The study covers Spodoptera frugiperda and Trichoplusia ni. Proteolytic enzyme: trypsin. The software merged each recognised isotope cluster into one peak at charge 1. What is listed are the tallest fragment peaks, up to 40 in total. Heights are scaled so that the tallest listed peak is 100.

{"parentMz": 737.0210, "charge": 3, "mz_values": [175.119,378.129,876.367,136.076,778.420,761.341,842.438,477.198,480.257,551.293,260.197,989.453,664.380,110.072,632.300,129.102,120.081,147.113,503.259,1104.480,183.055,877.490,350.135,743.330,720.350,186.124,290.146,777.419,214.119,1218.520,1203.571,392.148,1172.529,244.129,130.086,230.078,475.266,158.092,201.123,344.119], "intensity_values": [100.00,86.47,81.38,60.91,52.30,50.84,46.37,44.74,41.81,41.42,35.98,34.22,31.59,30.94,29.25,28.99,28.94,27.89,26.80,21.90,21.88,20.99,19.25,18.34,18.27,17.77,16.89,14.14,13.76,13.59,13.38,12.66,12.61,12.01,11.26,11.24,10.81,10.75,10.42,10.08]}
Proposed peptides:
- SGVVHAINVNNDLDEENVDR - very strong, 99%
Calculated mass: 2208.0407 Da
Precursor error: +0.2 ppm
Bond coverage: 15 of 19
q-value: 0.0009
Neutral mass: 2208.041 Da
Order taken from the database: S1-V3, V4-H5, N17-V18
Ion assignments:
m/z 110.072: immonium H
m/z 158.092: y1-NH3
m/z 175.119: y1
m/z 186.124: internal-NV-CO
m/z 214.119: internal-NV
m/z 230.078: internal-ND
m/z 244.129: b3
m/z 290.146: y2
m/z 344.119: internal-NND
m/z 480.257: b5
m/z 503.259: y4
m/z 551.293: b6
m/z 632.300: y5
m/z 664.380: b7
m/z 743.330: y6-H2O
m/z 761.341: y6
m/z 778.420: b8
m/z 876.367: y7
m/z 877.490: b9
m/z 989.453: y8
m/z 1104.480: y9
m/z 1203.571: b12-NH3
m/z 1218.520: y10